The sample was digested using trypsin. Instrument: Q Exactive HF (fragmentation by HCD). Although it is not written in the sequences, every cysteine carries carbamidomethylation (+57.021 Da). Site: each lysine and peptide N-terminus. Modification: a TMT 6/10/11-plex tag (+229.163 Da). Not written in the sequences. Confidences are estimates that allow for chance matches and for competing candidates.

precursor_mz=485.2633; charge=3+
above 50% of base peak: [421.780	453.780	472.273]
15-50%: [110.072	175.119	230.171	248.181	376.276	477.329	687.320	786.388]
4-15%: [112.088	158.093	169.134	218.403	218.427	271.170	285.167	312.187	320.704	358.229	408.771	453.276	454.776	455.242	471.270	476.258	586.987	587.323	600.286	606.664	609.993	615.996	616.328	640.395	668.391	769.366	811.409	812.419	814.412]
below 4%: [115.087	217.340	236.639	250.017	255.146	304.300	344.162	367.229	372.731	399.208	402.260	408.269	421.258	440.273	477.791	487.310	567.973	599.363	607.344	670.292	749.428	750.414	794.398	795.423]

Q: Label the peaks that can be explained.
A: 110.07 is immonium H; 112.09 is immonium R-17; 158.09 is y_1-17; 175.12 is y_1; 230.17 is intact tag; 344.16 is y_6^2; 358.23 is b_1; 399.21 is y_3; 455.24 is b_2-17; 472.27 is b_2; 600.29 is y_5; 668.39 is b_4; 670.29 is y_6-17; 687.32 is y_6; 769.37 is y_7-17; 786.39 is y_7

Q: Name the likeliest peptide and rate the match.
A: QNPVVSNSSHR (confidence 99%)

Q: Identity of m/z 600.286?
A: Peak m/z 600.286 -> y_5: the last 5 residues (NSSHR), charge 1+.

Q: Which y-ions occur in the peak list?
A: y1, y3, y5, y6 and y7.

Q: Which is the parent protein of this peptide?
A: Target of myb1 homolog (Chicken), isoform CRA_a (Tom1, A6JY95), residues 178 to 188.